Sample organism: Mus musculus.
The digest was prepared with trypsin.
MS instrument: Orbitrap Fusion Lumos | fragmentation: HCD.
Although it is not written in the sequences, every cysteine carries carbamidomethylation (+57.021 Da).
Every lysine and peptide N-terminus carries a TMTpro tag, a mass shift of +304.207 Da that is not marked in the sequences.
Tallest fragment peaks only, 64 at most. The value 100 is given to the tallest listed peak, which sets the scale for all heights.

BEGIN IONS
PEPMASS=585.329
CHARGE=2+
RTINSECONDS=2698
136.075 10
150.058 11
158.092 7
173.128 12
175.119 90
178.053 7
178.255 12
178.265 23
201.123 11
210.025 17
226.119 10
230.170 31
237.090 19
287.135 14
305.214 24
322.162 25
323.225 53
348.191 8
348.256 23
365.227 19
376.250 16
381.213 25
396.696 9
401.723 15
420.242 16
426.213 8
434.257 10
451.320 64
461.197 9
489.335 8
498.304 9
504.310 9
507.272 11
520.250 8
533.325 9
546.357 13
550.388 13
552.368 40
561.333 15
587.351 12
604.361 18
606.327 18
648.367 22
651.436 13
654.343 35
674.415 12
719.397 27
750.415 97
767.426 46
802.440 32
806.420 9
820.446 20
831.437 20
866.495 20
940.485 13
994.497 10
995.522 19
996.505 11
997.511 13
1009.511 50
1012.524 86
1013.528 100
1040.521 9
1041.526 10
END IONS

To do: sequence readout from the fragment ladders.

The 2+ precursor ion, m/z 585.329, has neutral mass 1168.643 Da.

The b ladder begins at 1.007 (a proton) and is read from the N-terminus:
b1 420.242: +419.235 = D with the terminal +304.21
b2 507.272: +87.030 = S
b3 654.343: +147.071 = F
b4 767.426: +113.083 = L/I
b5 866.495: +99.069 = V
Delta mass, final b ion to full peptide (MH+ minus water): 285.15 = a gap (could be E + R, or V + W, in either order)

Reading, N- to C-terminus: DSFLV{285.15} (unresolved stretches are given as masses). L is written for L/I.

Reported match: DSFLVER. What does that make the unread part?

285.15 = ER (calculated 285.144)
Peptide mass: 1168.641 Da (calculated).

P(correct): 0.99
Labelled peaks:
y1	175.119
y6	750.415
b1	420.242
b2	507.272
b3	654.343
b4	767.426
b5	866.495
y1-NH3	158.092
y2-NH3	287.135
y4-H2O	498.304
internal SFL	348.191
cleaved tag	305.214